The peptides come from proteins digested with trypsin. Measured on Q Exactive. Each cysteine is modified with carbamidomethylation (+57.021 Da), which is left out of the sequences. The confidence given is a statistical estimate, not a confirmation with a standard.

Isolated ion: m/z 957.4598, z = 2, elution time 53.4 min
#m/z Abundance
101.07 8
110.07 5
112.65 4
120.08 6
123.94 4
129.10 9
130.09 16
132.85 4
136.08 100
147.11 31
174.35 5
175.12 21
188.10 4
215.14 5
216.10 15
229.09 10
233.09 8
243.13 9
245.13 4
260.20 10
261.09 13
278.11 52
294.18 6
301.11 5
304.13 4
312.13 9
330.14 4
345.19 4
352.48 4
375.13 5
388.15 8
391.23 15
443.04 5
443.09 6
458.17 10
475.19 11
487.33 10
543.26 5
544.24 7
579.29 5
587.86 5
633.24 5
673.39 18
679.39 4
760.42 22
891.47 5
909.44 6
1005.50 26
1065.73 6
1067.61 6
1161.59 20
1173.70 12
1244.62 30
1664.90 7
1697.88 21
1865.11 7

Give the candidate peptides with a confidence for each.
YNNTLM[Oxidation]GVNMSGENLLK
Confidence: almost certain
Lower-ranked matches: none

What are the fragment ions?
* 129.10 = y1-18
* 130.09 = y1-17
* 136.08 = imm Y
* 147.11 = y1
* 188.10 = internal NT-28
* 215.14 = internal TL
* 216.10 = internal NT
* 229.09 = internal NN
* 260.20 = y2
* 261.09 = b2-17
* 278.11 = b2
* 301.11 = internal GEN
* 304.13 = internal M[Oxidation]GV
* 312.13 = internal NNT-18
* 330.14 = internal NNT
* 375.13 = b3-17
* 388.15 = internal SGEN
* 475.19 = b4-18
* 487.33 = y4
* 673.39 = y6
* 760.42 = y7
* 891.47 = y8
* 1005.50 = y9
* 1161.59 = y11
* 1244.62 = y12-64

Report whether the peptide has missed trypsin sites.
None were missed.

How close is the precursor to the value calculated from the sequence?
The error is +1.4 ppm, given a calculated m/z of 957.4584.

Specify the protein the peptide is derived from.
5'-nucleotidase, C-terminal domain protein (Modular protein) (FUT82_02800, A0A0B7GW18, Treponema phagedenis), residues 442 to 458.

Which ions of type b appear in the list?
b2.